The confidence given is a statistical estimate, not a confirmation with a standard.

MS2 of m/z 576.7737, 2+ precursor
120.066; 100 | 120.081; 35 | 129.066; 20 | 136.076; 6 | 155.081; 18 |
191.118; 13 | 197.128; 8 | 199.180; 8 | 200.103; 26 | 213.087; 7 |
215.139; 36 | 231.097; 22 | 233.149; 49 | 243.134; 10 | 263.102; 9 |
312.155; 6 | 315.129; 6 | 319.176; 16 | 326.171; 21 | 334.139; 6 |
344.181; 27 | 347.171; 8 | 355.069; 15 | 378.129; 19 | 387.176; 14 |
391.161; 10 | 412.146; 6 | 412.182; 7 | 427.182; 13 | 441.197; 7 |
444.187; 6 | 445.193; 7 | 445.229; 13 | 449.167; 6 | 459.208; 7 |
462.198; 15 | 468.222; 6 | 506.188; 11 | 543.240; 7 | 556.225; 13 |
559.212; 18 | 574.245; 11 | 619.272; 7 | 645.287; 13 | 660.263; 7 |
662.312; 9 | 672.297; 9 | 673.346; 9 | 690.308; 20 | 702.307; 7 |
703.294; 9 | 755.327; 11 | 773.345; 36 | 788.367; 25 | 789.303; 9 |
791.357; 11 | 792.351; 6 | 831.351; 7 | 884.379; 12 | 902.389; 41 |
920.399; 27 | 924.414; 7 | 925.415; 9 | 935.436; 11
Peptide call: AGAFDDLTELT (confident)
PTMs: none
Calculated mass: 1151.5346 Da
Error: -1.5 ppm
Matched intensity: 69%
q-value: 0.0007
Interpreted peaks:
* 120.07 = y1
* 233.15 = y2
* 902.39 = b9-H2O
* 215.14 = y2-H2O
* 773.35 = b8-H2O
* 120.08 = imm(F)
* 920.40 = b9
* 344.18 = y3-H2O
* 200.10 = b3
* 788.37 = y7-H2O
* 231.10 = internal-TE
* 129.07 = b2
* 690.31 = b7
* 378.13 = internal-FDD
* 559.21 = b6-H2O
* 319.18 = a4
* 462.20 = b5
* 445.23 = y4-H2O
* 791.36 = b8
* 935.44 = y8-H2O
* 391.16 = internal-GAFD
* 243.13 = internal-EL
* 673.35 = y6-H2O
* 662.31 = a7
* 263.10 = internal-FD
* 672.30 = b7-H2O
* 347.17 = b4
* 445.19 = internal-DDLT
* 213.09 = internal-TE-H2O
* 459.21 = internal-DLTE
* 444.19 = b5-H2O
* 449.17 = internal-AFDD
* 334.14 = internal-AFD

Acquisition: organism=Homo sapiens. Recorded for this sample: material: intervertebral disc; extract: 4M guanidine hydrochloride extract, tryptic peptides; fraction: high pH reversed-phase fraction 2. Enzyme: trypsin. Instrument: Orbitrap Fusion Lumos (fragmentation by HCD).